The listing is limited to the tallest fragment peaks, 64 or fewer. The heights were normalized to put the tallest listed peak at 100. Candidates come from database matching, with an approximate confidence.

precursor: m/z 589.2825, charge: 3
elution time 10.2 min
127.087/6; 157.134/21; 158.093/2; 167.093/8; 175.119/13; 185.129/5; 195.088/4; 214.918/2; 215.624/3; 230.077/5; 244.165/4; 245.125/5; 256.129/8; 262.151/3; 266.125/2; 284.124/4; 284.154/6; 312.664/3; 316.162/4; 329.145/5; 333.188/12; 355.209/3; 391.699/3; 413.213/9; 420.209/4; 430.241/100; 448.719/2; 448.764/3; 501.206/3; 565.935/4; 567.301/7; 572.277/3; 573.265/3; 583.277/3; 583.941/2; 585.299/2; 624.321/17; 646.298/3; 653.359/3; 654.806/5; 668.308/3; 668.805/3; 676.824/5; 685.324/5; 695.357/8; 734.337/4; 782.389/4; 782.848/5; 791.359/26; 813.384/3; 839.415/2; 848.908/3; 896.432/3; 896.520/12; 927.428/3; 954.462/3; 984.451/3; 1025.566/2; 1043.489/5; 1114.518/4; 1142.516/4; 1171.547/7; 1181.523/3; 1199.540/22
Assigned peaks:
y1 +R	175.119
y2 +S	262.151
y3 +A	333.188
y4 +P	430.241
y4^2	215.624
y5 +H	567.301
y5^2	284.154
y6 +G	624.321
y6^2	312.664
y7 +A	695.357
y8 +S	782.389
y8^2	391.699
y9 +G	839.415
y9^2	420.209
y10 +G	896.432
y10^2	448.719
y14^2	676.824
y15^2 +D	734.337
y16^2 +N	791.359
b2 +AL	185.129
b6	685.324
b7 +Q	813.384
b9 +GG	927.428
b10 +G	984.451
b12 +SA	1142.516
b13 +G	1199.540
b14^2 +H	668.805
y1-NH3	158.093
y2-NH3	245.125
y3-NH3	316.162
y4-NH3	413.213
y16-NH3^2	782.848
b13-H2O	1181.523
a2	157.134
a12	1114.518
a13	1171.547
precursor-H2O^3	583.277
int. GH-CO	167.093
int. GH	195.088
int. ND	230.077
int. PAS	256.129
int. AGH	266.125
int. NDRD	501.206
Rank 1: ALNDRDQGGGSAGHPASR
Confidence: very strong
Runners-up: none
Mods: none | Molecular formula: C69H112N28O27 | Monoisotopic mass: 1764.8252 Da | Error: +0.3 ppm | Explained intensity: 82% | Bond coverage: 15 of 17 | Precursor neutral mass: 1764.826 Da

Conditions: Derived from Homo sapiens. The fragmentation method was HCD.